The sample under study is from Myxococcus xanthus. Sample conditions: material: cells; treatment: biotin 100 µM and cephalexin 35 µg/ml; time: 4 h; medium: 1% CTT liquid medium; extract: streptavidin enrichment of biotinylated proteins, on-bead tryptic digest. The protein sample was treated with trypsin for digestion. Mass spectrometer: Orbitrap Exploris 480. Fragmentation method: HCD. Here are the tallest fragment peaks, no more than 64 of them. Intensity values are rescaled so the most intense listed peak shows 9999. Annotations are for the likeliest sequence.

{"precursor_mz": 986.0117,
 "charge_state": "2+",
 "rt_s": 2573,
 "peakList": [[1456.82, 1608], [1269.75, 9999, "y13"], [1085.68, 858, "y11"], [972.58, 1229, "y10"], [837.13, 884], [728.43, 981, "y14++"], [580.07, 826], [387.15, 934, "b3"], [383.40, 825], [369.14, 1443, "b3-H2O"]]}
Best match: EQEEWPSLLASLGALATR
Confidence: highly likely
Mods: none; Calculated mass: 1970.0109 Da; Precursor mass error: -1.0 ppm; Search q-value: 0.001; Neutral mass: 1970.009 Da; Residues the ladder does not order: E1-E3, P6-S7, L9-R18